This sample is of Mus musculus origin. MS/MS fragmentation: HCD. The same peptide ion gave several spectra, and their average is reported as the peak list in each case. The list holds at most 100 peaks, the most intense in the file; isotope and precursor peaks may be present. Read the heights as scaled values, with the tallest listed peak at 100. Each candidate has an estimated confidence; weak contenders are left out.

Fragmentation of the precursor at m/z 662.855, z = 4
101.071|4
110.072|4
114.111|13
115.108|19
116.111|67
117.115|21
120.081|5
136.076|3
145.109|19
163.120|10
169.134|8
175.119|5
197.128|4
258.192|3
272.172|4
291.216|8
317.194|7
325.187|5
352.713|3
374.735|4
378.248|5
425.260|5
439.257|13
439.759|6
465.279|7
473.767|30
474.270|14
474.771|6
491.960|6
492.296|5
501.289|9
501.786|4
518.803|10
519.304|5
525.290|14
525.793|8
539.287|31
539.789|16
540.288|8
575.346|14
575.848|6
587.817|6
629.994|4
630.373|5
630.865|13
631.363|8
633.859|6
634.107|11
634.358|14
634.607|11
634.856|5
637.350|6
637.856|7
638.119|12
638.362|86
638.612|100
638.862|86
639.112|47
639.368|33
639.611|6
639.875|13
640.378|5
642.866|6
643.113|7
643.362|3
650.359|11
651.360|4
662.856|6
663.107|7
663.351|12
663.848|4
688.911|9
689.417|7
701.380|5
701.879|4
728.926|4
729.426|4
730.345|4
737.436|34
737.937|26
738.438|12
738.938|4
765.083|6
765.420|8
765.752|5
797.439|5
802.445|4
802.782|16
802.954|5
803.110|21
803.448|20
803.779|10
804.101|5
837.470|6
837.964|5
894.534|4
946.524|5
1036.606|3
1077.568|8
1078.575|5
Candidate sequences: {"(itraq4)-LMK(itraq4)SES(ph)MPVQLNK(itraq4)GQSSK(itraq4)": 0.98}
Mods: an iTRAQ 4-plex tag on the N-terminus, an iTRAQ 4-plex tag on K3, phosphorylation on S6, an iTRAQ 4-plex tag on K13 and an iTRAQ 4-plex tag on K18 | Molecular formula: C99[13C]12H195N28[15N]4O35PS2 | Intensity explained: 73% | Cleavages seen: 12 of 17 | Taxon: Mus musculus | Order not shown by the fragments: M2-S4, V9-Q10, N12-K13, G14-Q15
Matched peaks: imm Q (101.071), tag reporter (114.111), tag reporter (115.108), tag reporter (116.111), tag reporter (117.115), tag ion (145.109), internal-PV-CO (169.134), internal-PV (197.128), b1+ (258.192), y1+ (291.216), internal-PVQ (325.187), b4++ (374.735), y2+ (378.248), b5++ (439.257), b5++ isotope (439.759), y3+ (465.279), b6-H3PO4++ (473.767), b6-H3PO4++ isotope (474.270), b6-H3PO4++ 2nd isotope (474.771), y11+++ (491.960), y11+++ isotope (492.296), y7++ (518.803), y7++ isotope (519.304), b7-H3PO4++ (539.287), b7-H3PO4++ isotope (539.789), b7-H3PO4++ 2nd isotope (540.288), y8++ (575.346), y8++ isotope (575.848), b8-H3PO4++ (587.817), y9-H2O++ (630.373), y9-NH3++ (630.865), y9-NH3++ isotope (631.363), b9-H3PO4++ (637.350), b9-H3PO4++ isotope (637.856), p-H3PO4++++ (638.362), p-H3PO4++++ isotope (638.612), p-H3PO4++++ 2nd isotope (638.862), p-H3PO4++++ 3rd isotope (639.112), y5+ (650.359), y5+ isotope (651.360), p++++ (662.856), p++++ isotope (663.107), p++++ 2nd isotope (663.351), y10++ (688.911), y10++ isotope (689.417), b10-H3PO4++ (701.380), b10-H3PO4++ isotope (701.879), y11-NH3++ (728.926), y11-NH3++ isotope (729.426), y11++ (737.436), y11++ isotope (737.937), y11++ 2nd isotope (738.438), y11++ 3rd isotope (738.938), y12++ (802.954), y13-H3PO4++ (837.470), y13-H3PO4++ isotope (837.964), b6-H3PO4+ (946.524), y7+ (1036.606), b7-H3PO4+ (1077.568), b7-H3PO4+ isotope (1078.575)